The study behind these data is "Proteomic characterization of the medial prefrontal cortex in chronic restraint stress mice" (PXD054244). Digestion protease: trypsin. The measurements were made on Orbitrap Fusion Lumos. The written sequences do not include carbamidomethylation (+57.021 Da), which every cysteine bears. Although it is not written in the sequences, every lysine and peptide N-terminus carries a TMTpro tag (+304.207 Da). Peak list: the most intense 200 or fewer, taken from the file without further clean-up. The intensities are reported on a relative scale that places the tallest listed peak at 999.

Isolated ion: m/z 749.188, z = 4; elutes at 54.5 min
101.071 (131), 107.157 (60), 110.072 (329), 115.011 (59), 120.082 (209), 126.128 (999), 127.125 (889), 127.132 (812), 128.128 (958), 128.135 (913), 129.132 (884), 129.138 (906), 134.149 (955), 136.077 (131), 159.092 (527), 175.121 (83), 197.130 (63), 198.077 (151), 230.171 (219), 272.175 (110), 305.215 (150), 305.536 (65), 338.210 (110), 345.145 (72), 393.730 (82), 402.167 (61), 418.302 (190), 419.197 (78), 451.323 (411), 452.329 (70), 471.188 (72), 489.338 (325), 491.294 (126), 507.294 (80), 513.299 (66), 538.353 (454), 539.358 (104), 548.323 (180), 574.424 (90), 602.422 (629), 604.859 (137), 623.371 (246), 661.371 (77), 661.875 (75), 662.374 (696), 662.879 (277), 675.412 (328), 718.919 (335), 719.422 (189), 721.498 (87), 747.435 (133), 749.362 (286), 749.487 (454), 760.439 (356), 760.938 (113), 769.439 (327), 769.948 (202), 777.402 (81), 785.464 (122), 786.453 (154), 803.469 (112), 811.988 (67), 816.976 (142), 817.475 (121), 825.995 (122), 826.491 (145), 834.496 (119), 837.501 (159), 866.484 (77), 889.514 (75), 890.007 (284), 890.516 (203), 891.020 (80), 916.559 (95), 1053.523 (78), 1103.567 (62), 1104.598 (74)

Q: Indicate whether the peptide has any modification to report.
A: Negative.

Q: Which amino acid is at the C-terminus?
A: Lysine, K.

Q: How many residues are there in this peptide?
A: 17 residues in total.

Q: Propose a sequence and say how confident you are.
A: EKDNIDITLQWLIQHSK
Assignment confidence: 0.99

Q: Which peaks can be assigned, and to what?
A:
- 451.323: y1
- 538.353: y2
- 675.412: y3
- 338.210: y3^2+
- 803.469: y4
- 916.559: y5
- 491.294: b3^2+
- 548.323: b4^2+
- 604.859: b5^2+
- 662.374: b6^2+
- 718.919: b7^2+
- 769.439: b8^2+
- 825.995: b9^2+
- 890.007: b10^2+
- 785.464: y4-18
- 786.453: y4-17
- 393.730: y4-17^2+
- 760.439: b8-18^2+
- 816.976: b9-18^2+
- 101.071: immonium Q
- 110.072: immonium H
- 159.092: immonium W
- 305.215: cleaved tag
- 126.128: reporter ion
- 127.125: reporter ion
- 127.132: reporter ion
- 128.128: reporter ion
- 128.135: reporter ion
- 129.132: reporter ion
- 129.138: reporter ion
- 134.149: reporter ion
- 452.329: y1 isotope
- 539.358: y2 isotope
- 662.879: b6^2+ isotope
- 719.422: b7^2+ isotope
- 760.938: b8-18^2+ isotope
- 769.948: b8^2+ isotope
- 817.475: b9-18^2+ isotope
- 826.491: b9^2+ isotope
- 890.516: b10^2+ isotope
- 891.020: b10^2+ 2nd isotope

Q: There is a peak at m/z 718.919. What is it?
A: m/z 718.919, ion b7^2+, the first 7 residues (EKDNIDI), charge 2+.

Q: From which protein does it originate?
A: ADP-ribosylation factor-like protein 8A (Arl8a, Q8VEH3), residues 166 to 182; the same sequence is also encoded elsewhere (other genes: 1).

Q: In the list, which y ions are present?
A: y1, y2, y3, y4 and y5.